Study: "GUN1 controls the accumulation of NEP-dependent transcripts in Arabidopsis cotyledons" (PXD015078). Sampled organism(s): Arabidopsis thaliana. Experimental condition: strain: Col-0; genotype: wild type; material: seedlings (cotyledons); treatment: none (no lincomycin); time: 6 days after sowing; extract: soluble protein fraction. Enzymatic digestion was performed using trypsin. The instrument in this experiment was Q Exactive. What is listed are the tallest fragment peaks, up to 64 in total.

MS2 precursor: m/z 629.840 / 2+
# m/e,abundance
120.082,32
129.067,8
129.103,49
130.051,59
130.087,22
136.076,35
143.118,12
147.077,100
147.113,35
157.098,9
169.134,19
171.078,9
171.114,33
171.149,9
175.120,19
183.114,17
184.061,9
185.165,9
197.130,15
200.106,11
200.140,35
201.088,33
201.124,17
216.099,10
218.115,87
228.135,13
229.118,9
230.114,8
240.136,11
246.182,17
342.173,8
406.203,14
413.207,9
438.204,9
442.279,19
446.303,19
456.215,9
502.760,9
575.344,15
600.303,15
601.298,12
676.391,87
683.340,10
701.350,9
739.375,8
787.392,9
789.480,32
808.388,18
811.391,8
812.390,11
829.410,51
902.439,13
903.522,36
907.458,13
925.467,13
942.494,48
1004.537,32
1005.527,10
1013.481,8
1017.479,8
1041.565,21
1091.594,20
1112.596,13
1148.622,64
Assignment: KEDNLTQLVAQ, near certain
Modifications: none
Chemical formula: C53H91N15O20
Observed mass: 1257.665 Da
Assigned peaks: {"y1-H2O": 129.067, "y1-NH3": 130.051, "y1": 147.077, "y2-H2O": 200.106, "y2-NH3": 201.088, "y2": 218.115, "b2-H2O": 240.136, "b6-H2O²⁺": 342.173, "b7-H2O²⁺": 406.203, "b5": 600.303, "b6-H2O": 683.340, "b6": 701.350, "b7-NH3": 812.390, "b7": 829.410, "b8-NH3": 925.467, "b8": 942.494, "b9": 1041.565, "b10": 1112.596}